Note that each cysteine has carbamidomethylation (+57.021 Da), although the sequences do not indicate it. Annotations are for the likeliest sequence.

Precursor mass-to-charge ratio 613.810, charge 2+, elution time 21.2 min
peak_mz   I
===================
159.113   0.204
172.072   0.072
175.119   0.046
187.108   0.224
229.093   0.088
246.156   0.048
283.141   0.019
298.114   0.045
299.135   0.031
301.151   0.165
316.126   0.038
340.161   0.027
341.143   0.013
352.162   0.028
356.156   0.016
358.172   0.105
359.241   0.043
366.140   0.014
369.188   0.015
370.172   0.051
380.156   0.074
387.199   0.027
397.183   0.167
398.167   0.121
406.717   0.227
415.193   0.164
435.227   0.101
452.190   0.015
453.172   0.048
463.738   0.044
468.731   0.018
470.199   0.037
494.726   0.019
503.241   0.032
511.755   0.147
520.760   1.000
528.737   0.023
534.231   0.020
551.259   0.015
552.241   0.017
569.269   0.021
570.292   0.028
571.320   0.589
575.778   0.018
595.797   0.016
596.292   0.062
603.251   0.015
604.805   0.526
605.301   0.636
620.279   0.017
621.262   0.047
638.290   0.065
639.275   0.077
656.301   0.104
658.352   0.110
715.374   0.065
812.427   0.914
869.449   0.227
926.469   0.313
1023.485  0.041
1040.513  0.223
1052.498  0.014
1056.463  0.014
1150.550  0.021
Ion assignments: a2 at 159.113, internal-NG at 172.072, y1 at 175.119, b2 at 187.108, internal-NGG at 229.093, y2 at 246.156, b3-H2O at 283.141, internal-GPGS at 299.135, b3 at 301.151, b4-H2O at 340.161, b4-NH3 at 341.143, b4 at 358.172, y3 at 359.241, a5 at 387.199, b5-H2O at 397.183, b5-NH3 at 398.167, y8++ at 406.717, b5 at 415.193, y9++ at 435.227, y10++ at 463.738, y11-H2O++ at 511.755, y11++ at 520.760, b7-H2O at 551.259, b7-NH3 at 552.241, b7 at 569.269, y12++ at 570.292, y5 at 571.320, precursor-H2O++ at 604.805, precursor-NH3++ at 605.301, b8-H2O at 638.290, b8-NH3 at 639.275, b8 at 656.301, y6 at 658.352, y7 at 715.374, y8 at 812.427, y9 at 869.449, y10 at 926.469, y11-NH3 at 1023.485, y11 at 1040.513, b12 at 1052.498
Match: SVNGGPGSPDLAR (confidence 99%)
Calculated monoisotopic mass: 1225.6051 Da

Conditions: Fragmentation by HCD. No biological sample was used; the peptides were synthesised.